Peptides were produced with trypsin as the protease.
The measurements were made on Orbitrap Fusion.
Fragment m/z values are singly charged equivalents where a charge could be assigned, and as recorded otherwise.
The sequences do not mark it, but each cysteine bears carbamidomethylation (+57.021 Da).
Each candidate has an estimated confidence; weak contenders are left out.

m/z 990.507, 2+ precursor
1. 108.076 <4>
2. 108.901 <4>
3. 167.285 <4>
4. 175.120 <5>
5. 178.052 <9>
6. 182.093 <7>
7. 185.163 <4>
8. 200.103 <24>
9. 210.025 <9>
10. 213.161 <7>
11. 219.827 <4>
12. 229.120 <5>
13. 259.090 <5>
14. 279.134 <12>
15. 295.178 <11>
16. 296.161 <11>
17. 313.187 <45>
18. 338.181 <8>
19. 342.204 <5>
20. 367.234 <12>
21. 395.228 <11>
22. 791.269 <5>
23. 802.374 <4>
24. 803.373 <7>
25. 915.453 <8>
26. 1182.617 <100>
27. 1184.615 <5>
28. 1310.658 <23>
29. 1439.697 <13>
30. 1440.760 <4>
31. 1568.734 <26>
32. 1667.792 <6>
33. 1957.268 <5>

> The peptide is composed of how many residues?
Number of residues: 17.

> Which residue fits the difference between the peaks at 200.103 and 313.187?
The residue mass of leucine or isoleucine (L/I) is 113.084, which matches the gap of 113.084.

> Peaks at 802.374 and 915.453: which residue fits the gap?
The difference is 113.079, which corresponds to leucine or isoleucine (L/I), residue mass 113.084.

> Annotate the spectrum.
- 175.120: y1 +R
- 338.181: y2 +Y
- 802.374: y6
- 915.453: y7 +L
- 1182.617: y10 +PVA
- 1310.658: y11 +Q
- 1439.697: y12 +E
- 1568.734: y13 +E
- 200.103: b2 +QA
- 313.187: b3 +L
- 182.093: b2-H2O
- 295.178: b3-H2O
- 296.161: b3-NH3
- 395.228: b4-NH3
- 185.163: LV-CO internal
- 213.161: LV internal
- 229.120: VE internal
- 259.090: EE internal
- 342.204: LVE internal

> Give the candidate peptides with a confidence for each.
1. QALVEEQPVALTAYEYR: firm, 99%

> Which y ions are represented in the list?
y1, y2, y6, y7, y10, y11, y12 and y13.

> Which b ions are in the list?
b2 and b3.

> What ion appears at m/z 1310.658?
The signal at m/z 1310.658 is annotated y11: the last 11 residues (QPVALTAYEYR), charge 1+.